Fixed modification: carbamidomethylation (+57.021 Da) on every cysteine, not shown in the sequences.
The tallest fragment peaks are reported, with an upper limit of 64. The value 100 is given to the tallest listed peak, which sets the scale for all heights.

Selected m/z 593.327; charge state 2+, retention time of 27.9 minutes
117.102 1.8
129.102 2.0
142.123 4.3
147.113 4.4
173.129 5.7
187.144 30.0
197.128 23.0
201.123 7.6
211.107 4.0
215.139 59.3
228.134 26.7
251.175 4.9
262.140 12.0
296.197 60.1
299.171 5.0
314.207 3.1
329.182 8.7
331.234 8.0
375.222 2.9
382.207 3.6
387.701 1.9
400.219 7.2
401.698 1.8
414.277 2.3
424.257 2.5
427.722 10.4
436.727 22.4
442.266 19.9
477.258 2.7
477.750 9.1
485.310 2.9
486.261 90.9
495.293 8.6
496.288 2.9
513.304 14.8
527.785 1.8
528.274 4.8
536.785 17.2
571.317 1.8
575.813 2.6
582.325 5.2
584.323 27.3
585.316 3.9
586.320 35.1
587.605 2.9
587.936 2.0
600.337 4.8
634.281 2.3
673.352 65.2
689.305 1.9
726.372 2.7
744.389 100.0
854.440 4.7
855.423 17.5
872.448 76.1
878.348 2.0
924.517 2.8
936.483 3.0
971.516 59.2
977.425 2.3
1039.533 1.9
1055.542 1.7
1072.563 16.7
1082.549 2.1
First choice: ITVQASPNLDK, confident
Molecular formula: C51H88N14O18 | Calculated monoisotopic mass: 1184.6401 Da | Share of listed intensity explained: 93% | Bond coverage: 9 of 10
Identified fragments: y1 at 147.113 | y2 at 262.140 | y3 at 375.222 | y5 at 586.320 | y6 at 673.352 | y7 at 744.389 | y8 at 872.448 | y8²⁺ at 436.727 | y9 at 971.516 | y9²⁺ at 486.261 | y10 at 1072.563 | y10²⁺ at 536.785 | b2 at 215.139 | b3 at 314.207 | b4 at 442.266 | b5 at 513.304 | b6 at 600.337 | b9 at 924.517 | b10 at 1039.533 | y1-H2O at 129.102 | y7-H2O at 726.372 | y8-H2O at 854.440 | y8-NH3 at 855.423 | y8-H2O²⁺ at 427.722 | y9-H2O²⁺ at 477.258 | y9-NH3²⁺ at 477.750 | y10-NH3 at 1055.542 | y10-H2O²⁺ at 527.785 | y10-NH3²⁺ at 528.274 | b2-H2O at 197.128 | b3-H2O at 296.197 | b4-H2O at 424.257 | b5-H2O at 495.293 | b6-H2O at 582.325 | a2 at 187.144 | a5 at 485.310 | prec-H2O²⁺ at 584.323 | int. TV-CO at 173.129 | int. TV at 201.123 | int. VQ at 228.134 | int. VQA at 299.171 | int. TVQ at 329.182 | int. TVQA at 400.219

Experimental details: Sample details: run type: standard. Fragmentation type: HCD. The peptides are synthetic standards.